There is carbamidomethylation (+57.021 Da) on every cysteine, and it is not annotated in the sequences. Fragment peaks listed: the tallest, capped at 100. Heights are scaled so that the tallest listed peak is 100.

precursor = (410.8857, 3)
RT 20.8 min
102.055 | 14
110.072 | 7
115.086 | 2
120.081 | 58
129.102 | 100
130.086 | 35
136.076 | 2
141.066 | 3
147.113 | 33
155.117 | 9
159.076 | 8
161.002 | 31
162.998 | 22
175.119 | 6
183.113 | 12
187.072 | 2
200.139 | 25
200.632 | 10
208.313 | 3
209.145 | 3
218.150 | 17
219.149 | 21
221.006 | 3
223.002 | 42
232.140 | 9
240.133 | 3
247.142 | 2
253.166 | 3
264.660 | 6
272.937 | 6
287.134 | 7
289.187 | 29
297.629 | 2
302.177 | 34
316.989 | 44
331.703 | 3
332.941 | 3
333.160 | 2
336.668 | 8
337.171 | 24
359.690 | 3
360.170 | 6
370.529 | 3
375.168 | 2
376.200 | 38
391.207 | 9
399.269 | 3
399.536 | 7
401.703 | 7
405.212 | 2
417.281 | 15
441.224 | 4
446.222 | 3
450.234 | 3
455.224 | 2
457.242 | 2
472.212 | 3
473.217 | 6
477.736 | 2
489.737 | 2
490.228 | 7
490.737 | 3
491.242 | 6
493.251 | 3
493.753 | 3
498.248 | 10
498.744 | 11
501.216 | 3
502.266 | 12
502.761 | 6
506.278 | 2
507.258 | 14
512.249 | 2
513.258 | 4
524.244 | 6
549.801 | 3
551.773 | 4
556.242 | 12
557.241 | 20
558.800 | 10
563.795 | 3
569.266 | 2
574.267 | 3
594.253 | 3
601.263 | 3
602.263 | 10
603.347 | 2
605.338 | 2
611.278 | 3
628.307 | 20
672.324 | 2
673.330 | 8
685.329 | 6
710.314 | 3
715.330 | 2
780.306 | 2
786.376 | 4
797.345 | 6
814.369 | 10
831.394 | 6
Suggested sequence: NLREDGEKAAK
Est. probability: 99%
Molecular formula: C50H87N17O19 | Precursor mass error: -0.9 ppm | Explained intensity: 44% | Bonds covered: 9 of 10 | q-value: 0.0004 | Measured neutral mass: 1229.635 Da
Fragment ions: 102.055 Imm-E, 129.102 y1-H2O, 130.086 y1-NH3, 147.113 y1, 200.139 a2, 200.632 y4-NH3++, 209.145 y4++, 218.150 y2, 264.660 y5-H2O++, 289.187 y3, 302.177 y6++, 359.690 y7++, 399.269 y4-H2O, 405.212 p-NH3+++, 417.281 y4, 493.251 y9-H2O++, 493.753 y9-NH3++, 498.248 b9-H2O++, 498.744 b9-NH3++, 502.266 y9++, 507.258 b9++, 549.801 y10-H2O++, 558.800 y10++, 603.347 y6, 611.278 b5-NH3, 628.307 b5, 685.329 b6, 786.376 a7, 797.345 b7-NH3, 814.369 b7

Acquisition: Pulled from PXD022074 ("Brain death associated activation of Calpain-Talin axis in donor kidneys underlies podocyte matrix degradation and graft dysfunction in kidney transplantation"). The biological material was derived from Homo sapiens. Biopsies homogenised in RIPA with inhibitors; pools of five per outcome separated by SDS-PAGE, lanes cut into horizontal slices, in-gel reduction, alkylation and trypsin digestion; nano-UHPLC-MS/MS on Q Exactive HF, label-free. Sample conditions: run type: fraction series; material: kidney cortex biopsy, pooled; fraction: gel slice 16. Proteins were cut into peptides with trypsin. Run on Q Exactive HF.